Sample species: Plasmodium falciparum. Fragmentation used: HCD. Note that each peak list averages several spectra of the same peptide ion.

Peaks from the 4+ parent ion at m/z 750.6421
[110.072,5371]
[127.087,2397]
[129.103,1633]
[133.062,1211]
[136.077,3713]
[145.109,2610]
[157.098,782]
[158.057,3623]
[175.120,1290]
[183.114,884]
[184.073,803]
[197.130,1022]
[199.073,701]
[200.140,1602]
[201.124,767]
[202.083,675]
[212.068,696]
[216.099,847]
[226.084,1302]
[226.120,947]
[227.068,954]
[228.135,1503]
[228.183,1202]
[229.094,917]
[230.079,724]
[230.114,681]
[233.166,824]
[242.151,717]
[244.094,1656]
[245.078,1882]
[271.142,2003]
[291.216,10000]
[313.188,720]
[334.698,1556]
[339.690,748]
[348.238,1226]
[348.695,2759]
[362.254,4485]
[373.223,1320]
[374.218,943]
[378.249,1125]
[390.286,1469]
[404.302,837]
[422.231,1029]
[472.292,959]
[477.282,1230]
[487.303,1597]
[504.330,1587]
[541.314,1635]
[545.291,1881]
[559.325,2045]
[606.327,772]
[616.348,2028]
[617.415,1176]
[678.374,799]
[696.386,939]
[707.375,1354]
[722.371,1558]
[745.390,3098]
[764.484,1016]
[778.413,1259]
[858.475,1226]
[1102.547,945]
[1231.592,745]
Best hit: (itraq4)-IDVSHFINENENQIDVSHFINVK(itraq4) (confidence 0.90)
Calculated monoisotopic mass: 2998.5392 Da; Bond coverage: 10 of 22; Residues the ladder does not order: I1-D2, I7-H18
Peak annotations:
immonium H	110.072
tag ion	145.109
y1	291.216
b5-H2O(2+)	339.690
b5(2+)	348.695
b2	373.223
y2	390.286
b6(2+)	422.231
b3	472.292
y3-NH3	487.303
y3	504.330
b4-H2O	541.314
b4	559.325
y4	617.415
b5-H2O	678.374
b5	696.386
y5	764.484